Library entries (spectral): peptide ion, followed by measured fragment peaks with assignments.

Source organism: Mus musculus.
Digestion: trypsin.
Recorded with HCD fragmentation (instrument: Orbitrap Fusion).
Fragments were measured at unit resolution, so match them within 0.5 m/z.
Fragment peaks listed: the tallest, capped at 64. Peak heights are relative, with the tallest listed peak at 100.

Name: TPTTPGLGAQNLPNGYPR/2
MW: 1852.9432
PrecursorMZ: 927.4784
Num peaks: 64
129.2 26
130.1 10
136.2 12 imm(Y)
171.2 10 a2
175.1 15 y1
199.1 16 b2
215.2 9
216.2 10
243.1 11
272.2 27 y2 or a3
273.2 9
282.2 12 b3-H2O
300.2 10 b3
311.3 10
329.3 14
357.3 11
365.2 23
383.2 25 b4-H2O
400.2 8
401.2 22 b4
428.2 8
460.2 22
541.4 8
555.4 9 b6
619.4 11
620.4 13
621.4 13
623.4 8
650.5 8
703.4 40 y6
704.4 12 y6 13C
727.6 100 y14^2
777.8 14 y15^2
778.5 12
799.5 20 y7-NH3
816.5 10 y7
877.3 16
883.5 9
886.5 18
887.5 10
890.1 12
900.7 22
918.3 29
919.3 20
922.6 20
1041.6 9 y9-NH3
1050.7 9
1058.5 16 y9
1068.7 11
1082.7 40
1083.7 16
1120.7 14
1121.6 15
1129.6 15 y10
1183.7 22
1186.7 44 y11
1187.6 16 y11 13C
1248.7 10 b13
1249.7 13
1299.8 10 y12
1356.8 8 y13
1426.7 9
1453.8 38 y14
1454.8 22 y14 13C
Confidence: 99%

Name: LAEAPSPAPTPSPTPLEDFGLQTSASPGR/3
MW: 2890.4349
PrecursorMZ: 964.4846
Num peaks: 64
129.1 22
136.1 18
175.1 21 y1
183.2 16
185.2 37 b2
186.1 20
211.1 13
314.2 31 b3
329.2 100 y3
340.2 20
353.2 27
383.3 15
385.3 38 b4
416.3 69 y4
455.3 41
456.3 13
472.3 14
482.2 14 b5
487.3 33 y5
535.4 16
551.4 27
569.3 22 b6
574.3 58 y6
575.4 17 y6 13C
659.3 14 b14^2
675.4 76 y7
676.4 23 y7 13C
737.4 65 b8
738.5 17 b8 13C
779.5 18
786.6 16
787.8 40 y15^2
788.5 29
803.4 80 y8
804.5 23 y8 13C
808.5 18
845.5 30
848.9 40
887.2 28 y17^2
935.5 49 b10
973.5 87 y10
974.5 33 y10 13C
979.2 40 y19^2
1051.6 17
1060.7 23
1061.6 17
1069.7 26
1078.0 17 y21^2
1078.8 22
1101.5 18
1119.6 34 b12
1120.6 39 y11
1121.6 23 y11 13C
1162.3 25 y23^2
1194.8 17
1217.6 16 y12-H2O
1235.7 38 y12
1236.6 18 y12 13C
1245.8 16
1254.3 22 y25^2
1299.7 17 b14-H2O
1317.7 60 b14
1318.7 34 b14 13C
1364.7 25 y13
Confidence: 99%

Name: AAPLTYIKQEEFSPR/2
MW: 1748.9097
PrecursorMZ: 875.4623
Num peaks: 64
129.1 5
130.1 2
175.2 3 y1
183.2 6
211.1 5
228.2 2
240.1 7 b3
255.1 3 y2-NH3
272.1 5 y2
294.2 7
312.2 8
325.3 2 a4
353.2 3 b4
359.2 5 y3
381.2 2
402.7 2
436.2 2 b5-H2O
454.4 5 b5
457.2 3
475.3 5
506.2 6 y4
560.3 2
570.5 2
588.4 6
589.4 3
599.4 6 b6-H2O
617.4 4 b6
635.3 6 y5
655.4 5
660.8 3
661.4 3
699.5 16 y11^2
716.5 3
730.4 3 b7
756.2 4
764.5 7 y6
795.4 6
796.0 7
804.6 100 y13^2
840.2 10 y14^2
842.6 17
866.7 13 parent-H2O^2
892.5 19 y7
919.7 11
920.6 3
946.7 4
971.3 4
985.2 14
986.2 5
1003.6 2
1020.6 30 y8
1021.5 10 y8 13C
1027.8 2
1028.5 2
1110.3 2
1115.6 2
1133.6 20 y9
1134.6 8 y9 13C
1161.3 2
1175.8 2
1296.7 17 y10
1297.7 10 y10 13C
1397.8 11 y11
1398.7 6 y11 13C
Confidence: 99%

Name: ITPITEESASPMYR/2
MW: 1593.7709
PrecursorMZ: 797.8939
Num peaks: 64
129.1 53
136.1 33 imm(Y)
147.2 21
175.1 25 y1
183.1 59
187.1 29 a2
201.1 29
211.2 36
215.1 21 b2
226.1 15
244.1 18
262.1 16
312.2 20 b3
360.2 11
401.2 17
407.3 13 b4-H2O
470.3 12
488.3 29
489.3 20
499.3 16
555.3 11
566.3 28 y4
567.3 11 y4 13C
570.3 16
571.4 14
591.3 12
633.3 13
653.3 26 y5
654.5 23
682.1 27
691.1 100 y12^2
691.9 29
764.8 42
765.6 41
780.5 25
789.2 33 parent-H2O^2
811.4 47 y7
812.5 19 y7 13C
831.6 22
877.4 21
878.5 28
880.5 14
930.6 17
940.5 37 y8
941.5 19 y8 13C
942.5 14
967.7 13
996.6 15
1012.7 12
1050.7 11
1051.5 11
1069.5 29 y9
1070.5 25 y9 13C
1092.6 16
1106.6 16
1110.5 13
1170.5 77 y10
1171.5 67 y10 13C
1172.6 26
1197.3 22
1284.7 12
1380.7 18 y12
1381.7 17 y12 13C
1382.6 12
Confidence: 99%

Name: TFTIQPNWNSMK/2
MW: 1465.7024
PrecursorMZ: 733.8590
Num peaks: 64
129.1 5 y1-H2O
130.1 5
136.1 4
159.0 6 imm(W)
175.1 4
187.1 24
201.1 5
215.1 12
221.2 48 a2
242.1 4
249.1 30 b2
286.1 8
332.1 28 b3-H2O
333.1 4
343.2 6
350.2 24 b3
365.2 5 y3
387.2 7
417.3 7
445.3 12 b4-H2O
463.2 5 b4
479.2 7 y4
485.4 3
494.0 8
503.5 2
512.3 4
541.3 11
573.3 4 b5-H2O
591.8 6
599.2 3
601.6 2
628.3 3
629.4 2
665.4 6 y5
666.2 2 y5 13C
695.4 3
728.3 4
779.4 4 y6
791.5 4
795.3 4
858.4 4 y7-H2O
859.4 6 y7-NH3
860.3 3 y7-NH3 13C
863.3 4
876.4 100 y7
877.4 37 y7 13C
913.4 5
970.6 3 b8-H2O
984.5 4
986.4 13 y8-H2O
987.5 38 y8-NH3
988.4 14
1004.5 15 y8
1005.5 6 y8 13C
1079.6 3
1080.5 2
1081.6 27
1100.4 2
1117.6 12 y9
1118.6 7 y9 13C
1182.6 8
1201.5 2 y10-NH3
1218.6 14 y10
1219.6 9 y10 13C
Confidence: 99%